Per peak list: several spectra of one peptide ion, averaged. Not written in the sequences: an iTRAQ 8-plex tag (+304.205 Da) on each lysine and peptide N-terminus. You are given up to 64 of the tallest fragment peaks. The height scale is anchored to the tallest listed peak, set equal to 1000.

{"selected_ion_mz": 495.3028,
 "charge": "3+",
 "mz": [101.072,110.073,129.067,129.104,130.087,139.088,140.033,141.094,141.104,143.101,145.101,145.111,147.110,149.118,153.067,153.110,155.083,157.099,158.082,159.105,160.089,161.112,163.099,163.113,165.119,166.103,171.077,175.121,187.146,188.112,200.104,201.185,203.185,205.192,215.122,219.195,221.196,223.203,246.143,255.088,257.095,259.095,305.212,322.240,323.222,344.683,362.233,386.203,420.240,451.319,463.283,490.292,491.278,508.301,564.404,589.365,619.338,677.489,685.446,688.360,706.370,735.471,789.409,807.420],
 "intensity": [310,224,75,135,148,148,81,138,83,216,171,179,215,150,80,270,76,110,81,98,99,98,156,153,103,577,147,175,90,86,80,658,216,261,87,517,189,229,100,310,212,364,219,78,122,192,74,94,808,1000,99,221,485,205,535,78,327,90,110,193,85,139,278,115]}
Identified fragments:
- y1, 451.319
- y2, 564.404
- y3, 677.489
- b1, 420.240
- b2, 491.278
- b3, 619.338
- b4, 706.370
- b5, 807.420
- b4-H2O, 688.360
- b5-H2O, 789.409
- a2, 463.283
- immonium Q, 101.072
- whole tag, 305.212
Peptide call: DAQSTLLK
Posterior probability: 99%
PTMs: only the fixed ones; Explained intensity: 34%; Stretches of unproven order: none

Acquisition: Organism(s): Escherichia coli. How were the ions fragmented? By HCD.